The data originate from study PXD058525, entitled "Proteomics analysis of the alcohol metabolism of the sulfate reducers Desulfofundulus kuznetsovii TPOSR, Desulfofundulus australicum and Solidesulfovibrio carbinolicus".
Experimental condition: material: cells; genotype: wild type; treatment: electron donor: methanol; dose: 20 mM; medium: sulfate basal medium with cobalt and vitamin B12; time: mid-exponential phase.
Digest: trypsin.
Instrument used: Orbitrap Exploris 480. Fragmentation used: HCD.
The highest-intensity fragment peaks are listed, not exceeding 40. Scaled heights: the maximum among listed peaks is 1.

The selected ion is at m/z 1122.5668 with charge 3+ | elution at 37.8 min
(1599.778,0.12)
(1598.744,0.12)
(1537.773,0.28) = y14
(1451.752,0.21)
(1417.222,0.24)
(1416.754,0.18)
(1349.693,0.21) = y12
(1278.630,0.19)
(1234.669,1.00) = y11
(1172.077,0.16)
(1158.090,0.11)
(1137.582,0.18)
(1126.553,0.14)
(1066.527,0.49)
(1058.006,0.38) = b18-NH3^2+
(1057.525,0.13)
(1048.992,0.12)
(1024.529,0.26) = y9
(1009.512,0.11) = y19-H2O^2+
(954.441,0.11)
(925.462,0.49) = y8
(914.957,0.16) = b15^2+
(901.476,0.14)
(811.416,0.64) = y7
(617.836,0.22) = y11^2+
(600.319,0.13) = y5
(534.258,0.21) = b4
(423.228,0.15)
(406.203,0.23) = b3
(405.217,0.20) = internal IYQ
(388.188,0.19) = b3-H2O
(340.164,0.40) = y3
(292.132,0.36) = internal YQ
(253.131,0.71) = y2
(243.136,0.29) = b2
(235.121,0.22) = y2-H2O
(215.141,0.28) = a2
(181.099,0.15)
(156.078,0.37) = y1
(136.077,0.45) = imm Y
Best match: EIYQPWHTFKDNVGISTDPIVNPNFISPH
How sure: secure
Molecular formula: C156H225N39O45
Mass error: +8.0 ppm
Explained intensity: 73%
Protein: Adenylyl-sulfate reductase subunit alpha (aprA, A0A4P6HRV0)
Location: 510-538
Observed mass: 3364.679 Da
Residues whose order the peaks leave open: E1-I2, P5-I15, S16-T17, P19-I20, P23-N24, F25-I26